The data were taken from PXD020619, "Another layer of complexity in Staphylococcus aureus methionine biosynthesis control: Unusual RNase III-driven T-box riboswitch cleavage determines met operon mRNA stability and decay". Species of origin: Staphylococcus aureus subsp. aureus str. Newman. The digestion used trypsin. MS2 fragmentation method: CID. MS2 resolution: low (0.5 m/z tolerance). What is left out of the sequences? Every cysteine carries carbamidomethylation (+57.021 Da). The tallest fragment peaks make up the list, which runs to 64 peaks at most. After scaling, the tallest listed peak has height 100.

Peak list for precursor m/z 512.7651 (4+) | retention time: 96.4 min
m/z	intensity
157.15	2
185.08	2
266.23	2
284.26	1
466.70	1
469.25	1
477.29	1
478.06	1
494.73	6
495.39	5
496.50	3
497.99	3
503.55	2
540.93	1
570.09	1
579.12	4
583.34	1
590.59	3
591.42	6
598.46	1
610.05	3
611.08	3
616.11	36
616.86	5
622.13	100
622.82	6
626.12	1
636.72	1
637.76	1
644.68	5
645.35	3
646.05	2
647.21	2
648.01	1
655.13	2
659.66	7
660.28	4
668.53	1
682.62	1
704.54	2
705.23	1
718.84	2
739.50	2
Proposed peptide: AIEDHFDSQK[+8.0142]ELEMVLK[+8.0142]
How sure: very strong
PTMs: a heavy SILAC label on K10 and a heavy SILAC label on K17 | Molecular formula: C77[13C]12H142N18[15N]4O30S | Precursor error: +2.2 ppm | Intensity explained: 59% | Backbone bonds with an ion: 3 of 16 | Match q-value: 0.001 | Neutral mass: 2047.031 Da
What each peak is:
y8++ 503.55
y10++ +SQ 611.08
y15+++ 622.13
y15-H2O+++ 616.11
a2 157.15